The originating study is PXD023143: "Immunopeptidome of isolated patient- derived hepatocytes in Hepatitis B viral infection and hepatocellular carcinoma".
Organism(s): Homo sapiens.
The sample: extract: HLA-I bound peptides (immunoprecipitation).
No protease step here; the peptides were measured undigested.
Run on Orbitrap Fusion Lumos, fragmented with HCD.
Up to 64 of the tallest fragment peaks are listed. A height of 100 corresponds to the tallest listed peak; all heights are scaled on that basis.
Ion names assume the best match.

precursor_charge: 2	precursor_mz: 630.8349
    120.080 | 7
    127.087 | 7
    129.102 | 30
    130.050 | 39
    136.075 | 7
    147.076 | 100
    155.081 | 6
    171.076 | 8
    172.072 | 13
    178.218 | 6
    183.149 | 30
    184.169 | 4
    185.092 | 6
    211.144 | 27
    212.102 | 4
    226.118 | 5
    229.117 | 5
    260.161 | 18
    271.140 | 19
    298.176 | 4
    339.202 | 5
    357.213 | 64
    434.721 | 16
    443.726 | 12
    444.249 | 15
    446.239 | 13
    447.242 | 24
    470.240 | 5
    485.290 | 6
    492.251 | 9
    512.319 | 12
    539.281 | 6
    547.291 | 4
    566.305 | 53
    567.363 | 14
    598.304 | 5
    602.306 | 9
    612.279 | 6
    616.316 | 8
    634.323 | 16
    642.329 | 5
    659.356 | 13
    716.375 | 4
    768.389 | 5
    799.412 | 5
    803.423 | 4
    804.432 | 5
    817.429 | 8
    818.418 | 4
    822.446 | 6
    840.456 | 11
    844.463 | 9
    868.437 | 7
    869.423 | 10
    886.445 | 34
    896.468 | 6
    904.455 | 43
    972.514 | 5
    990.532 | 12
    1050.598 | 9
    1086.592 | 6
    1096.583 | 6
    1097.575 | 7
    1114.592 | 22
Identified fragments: y1 +Q = 147.076, y2 +L = 260.161, y3 +P = 357.213, y4 +S = 444.249, y9 = 990.532, b2 +NG = 172.072, b3 +V = 271.140, b5 +KI = 512.319, b6 +M[Oxidation] = 659.356, b7 +G = 716.375, b8 +T = 817.429, b9 +S = 904.455, b11 +PL = 1114.592, y1-17 = 130.050, y3-18 = 339.202, y9-18 = 972.514, b6-17 = 642.329, b8-18 = 799.412, b9-64 = 840.456, b9-18 = 886.445, b9-18^2+ = 443.726, b10-18^2+ = 492.251, b11-64 = 1050.598, b11-18 = 1096.583, b11-17 = 1097.575, a11 = 1086.592, internal-PL-28 = 183.149, internal-SP = 185.092, internal-PL = 211.144, internal-SPL = 298.176
Candidate sequences:
1. NGVKIM[Oxidation]GTSPLQ | 99%
Calculated mass: 1259.6544 Da; Precursor error: +0.7 ppm; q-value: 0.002; Source protein: Carbamoyl-phosphate synthase [ammonia], mitochondrial (CPS1, P31327); Observed mass: 1259.655 Da